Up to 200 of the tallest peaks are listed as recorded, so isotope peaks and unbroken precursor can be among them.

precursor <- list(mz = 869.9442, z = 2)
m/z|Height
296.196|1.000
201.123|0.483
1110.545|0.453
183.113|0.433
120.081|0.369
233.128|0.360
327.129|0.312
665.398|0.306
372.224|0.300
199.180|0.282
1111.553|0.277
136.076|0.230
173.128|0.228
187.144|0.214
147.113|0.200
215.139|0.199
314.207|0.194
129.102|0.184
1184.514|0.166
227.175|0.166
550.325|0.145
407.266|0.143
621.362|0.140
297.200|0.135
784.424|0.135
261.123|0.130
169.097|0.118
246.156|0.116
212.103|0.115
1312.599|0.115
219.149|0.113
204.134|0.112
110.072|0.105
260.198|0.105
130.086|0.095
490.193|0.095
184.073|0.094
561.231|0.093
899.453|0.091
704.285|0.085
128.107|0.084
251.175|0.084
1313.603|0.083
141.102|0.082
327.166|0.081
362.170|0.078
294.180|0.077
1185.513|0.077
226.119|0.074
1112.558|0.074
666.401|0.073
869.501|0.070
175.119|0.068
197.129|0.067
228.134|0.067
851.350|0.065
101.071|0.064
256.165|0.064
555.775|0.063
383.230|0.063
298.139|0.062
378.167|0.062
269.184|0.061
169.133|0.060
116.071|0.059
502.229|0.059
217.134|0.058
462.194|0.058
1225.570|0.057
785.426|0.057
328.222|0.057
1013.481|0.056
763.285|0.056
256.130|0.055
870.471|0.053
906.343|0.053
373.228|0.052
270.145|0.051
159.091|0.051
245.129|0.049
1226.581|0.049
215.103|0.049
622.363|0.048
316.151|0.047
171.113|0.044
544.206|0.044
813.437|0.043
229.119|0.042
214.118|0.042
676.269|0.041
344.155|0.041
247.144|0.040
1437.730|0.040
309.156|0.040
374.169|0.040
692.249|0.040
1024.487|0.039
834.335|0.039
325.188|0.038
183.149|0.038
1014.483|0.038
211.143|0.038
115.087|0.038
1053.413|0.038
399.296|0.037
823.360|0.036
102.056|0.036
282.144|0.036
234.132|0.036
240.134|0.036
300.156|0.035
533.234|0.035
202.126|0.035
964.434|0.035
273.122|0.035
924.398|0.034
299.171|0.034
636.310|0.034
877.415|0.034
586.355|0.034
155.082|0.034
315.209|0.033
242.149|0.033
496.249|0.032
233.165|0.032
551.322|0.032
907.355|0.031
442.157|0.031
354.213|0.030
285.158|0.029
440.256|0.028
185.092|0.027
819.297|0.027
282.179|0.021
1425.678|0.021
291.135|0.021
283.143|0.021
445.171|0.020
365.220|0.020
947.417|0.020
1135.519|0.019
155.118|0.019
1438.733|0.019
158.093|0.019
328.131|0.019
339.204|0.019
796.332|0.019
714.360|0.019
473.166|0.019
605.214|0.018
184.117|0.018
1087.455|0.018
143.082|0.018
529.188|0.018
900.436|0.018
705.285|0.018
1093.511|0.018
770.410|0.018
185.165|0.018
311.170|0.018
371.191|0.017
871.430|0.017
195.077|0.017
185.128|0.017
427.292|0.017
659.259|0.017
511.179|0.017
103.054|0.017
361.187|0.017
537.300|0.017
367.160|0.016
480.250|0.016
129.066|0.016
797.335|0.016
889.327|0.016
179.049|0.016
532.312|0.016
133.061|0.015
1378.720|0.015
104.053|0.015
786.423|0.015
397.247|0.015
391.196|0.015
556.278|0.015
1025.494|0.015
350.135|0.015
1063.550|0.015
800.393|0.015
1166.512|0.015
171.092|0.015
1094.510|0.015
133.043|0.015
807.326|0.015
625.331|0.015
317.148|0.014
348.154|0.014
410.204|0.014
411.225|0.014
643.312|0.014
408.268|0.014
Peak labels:
- 120.081: Imm-F
- 129.102: y1-H2O
- 130.086: y1-NH3
- 136.076: Imm-Y
- 147.113: y1
- 173.128: a2
- 183.113: b2-H2O
- 184.117: b2-H2O M+1
- 187.144: internal-TI-CO
- 197.129: internal-TI-H2O
- 199.180: internal-IL-CO
- 201.123: b2
- 202.126: b2 M+1
- 212.103: internal-PN
- 215.103: internal-AE(me)
- 215.139: internal-TI
- 227.175: internal-IL
- 260.198: y2
- 273.122: internal-E(me)F-H2O
- 291.135: internal-E(me)F
- 296.196: b3-H2O
- 297.200: b3-H2O M+1
- 298.139: internal-LSD-H2O
- 314.207: b3
- 315.209: b3 M+1
- 316.151: internal-LSD
- 327.129: internal-DPN
- 328.131: internal-DPN M+1
- 328.222: internal-TIL
- 350.135: internal-DYA
- 362.170: internal-AE(me)F
- 378.167: internal-YAE(me)
- 399.296: a4
- 407.266: y3
- 408.268: y3 M+1
- 427.292: b4
- 442.157: internal-DPND
- 490.193: internal-PNDY
- 532.312: y4-H2O
- 550.325: y4
- 555.775: y9²⁺
- 556.278: y9²⁺ M+1
- 561.231: internal-PNDYA
- 621.362: y5
- 622.363: y5 M+1
- 704.285: internal-PNDYAE(me)
- 705.285: internal-PNDYAE(me) M+1
- 784.424: y6
- 785.426: y6 M+1
- 786.423: y6 M+2
- 899.453: y7
- 1013.481: y8
- 1014.483: y8 M+1
- 1093.511: y9-NH3
- 1094.510: y9-NH3 M+1
- 1110.545: y9
- 1111.553: y9 M+1
- 1112.558: y9 M+2
- 1225.570: y10
- 1226.581: y10 M+1
- 1312.599: y11
- 1313.603: y11 M+1
- 1425.678: y12
Possible peptides:
1) VTILSDPNDYAE(me)FLK (confidence 90%)
Modified residues: methylation on E12; Mass error: -5.0 ppm; Explained intensity: 56%; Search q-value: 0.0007; Protein match: Bifunctional purine biosynthesis protein (ad-5, Q7SDI1); Species: Neurospora crassa

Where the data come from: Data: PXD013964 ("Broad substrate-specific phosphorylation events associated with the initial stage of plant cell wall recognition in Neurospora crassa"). Sample source (organism): Neurospora crassa. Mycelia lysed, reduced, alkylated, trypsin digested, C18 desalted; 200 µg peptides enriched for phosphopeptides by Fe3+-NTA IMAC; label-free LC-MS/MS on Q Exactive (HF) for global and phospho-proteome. The sample: strain: FGSC 2489; genotype: wild type; medium: Vogel's salts, pre-grown on 2% sucrose; treatment: glucomannodextrins; dose: 2 mM; time: 2 minute. Proteolysis was carried out with trypsin.